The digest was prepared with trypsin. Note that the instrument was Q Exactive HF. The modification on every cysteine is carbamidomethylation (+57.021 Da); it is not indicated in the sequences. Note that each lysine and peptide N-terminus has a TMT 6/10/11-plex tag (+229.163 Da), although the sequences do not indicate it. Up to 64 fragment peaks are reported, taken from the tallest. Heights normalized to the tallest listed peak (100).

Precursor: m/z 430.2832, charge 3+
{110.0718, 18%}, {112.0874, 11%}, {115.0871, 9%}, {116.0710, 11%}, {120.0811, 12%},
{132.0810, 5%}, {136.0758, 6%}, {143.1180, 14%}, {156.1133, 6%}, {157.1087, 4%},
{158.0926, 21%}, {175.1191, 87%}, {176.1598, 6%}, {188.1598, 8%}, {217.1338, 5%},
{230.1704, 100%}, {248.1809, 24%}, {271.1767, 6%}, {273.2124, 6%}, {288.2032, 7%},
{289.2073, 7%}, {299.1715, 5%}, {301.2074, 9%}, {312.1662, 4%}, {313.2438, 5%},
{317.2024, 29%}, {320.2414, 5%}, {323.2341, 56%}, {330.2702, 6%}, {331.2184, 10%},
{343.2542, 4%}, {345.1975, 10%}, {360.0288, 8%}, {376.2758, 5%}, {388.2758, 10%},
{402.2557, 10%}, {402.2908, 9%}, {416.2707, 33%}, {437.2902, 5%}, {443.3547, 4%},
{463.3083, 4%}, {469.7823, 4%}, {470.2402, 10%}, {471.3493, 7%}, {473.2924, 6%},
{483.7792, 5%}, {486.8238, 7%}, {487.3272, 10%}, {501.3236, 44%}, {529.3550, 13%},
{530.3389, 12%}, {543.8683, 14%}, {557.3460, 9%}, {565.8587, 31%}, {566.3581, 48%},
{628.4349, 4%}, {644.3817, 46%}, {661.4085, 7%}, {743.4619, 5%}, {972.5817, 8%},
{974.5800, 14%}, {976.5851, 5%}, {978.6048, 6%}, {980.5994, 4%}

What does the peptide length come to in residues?
Number of residues: 7.

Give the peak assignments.
112.09 [immonium R-NH3]; 157.11 [y1-H2O]; 158.09 [y1-NH3]; 175.12 [y1]; 230.17 [intact tag]; 271.18 [y2-NH3]; 288.20 [y2]; 289.21 [a1]; 317.20 [b1]; 323.23 [y3^2+]; 388.28 [a2]; 416.27 [b2]; 437.29 [y5^2+]; 443.35 [int KL-CO]; 471.35 [int KL]; 473.29 [int DK]; 486.82 [y6^2+]; 501.32 [b5^2+]; 529.36 [b3]; 628.43 [y3-NH3]; 644.38 [b4]; 743.46 [y4-NH3]

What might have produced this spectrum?
SVLDKLR
Reliability: high, 99%
Competing matches: -

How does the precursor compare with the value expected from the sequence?
Theory gives m/z 430.2833; the error is then -0.2 ppm.

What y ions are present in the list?
y1, y2, y3, y5 and y6.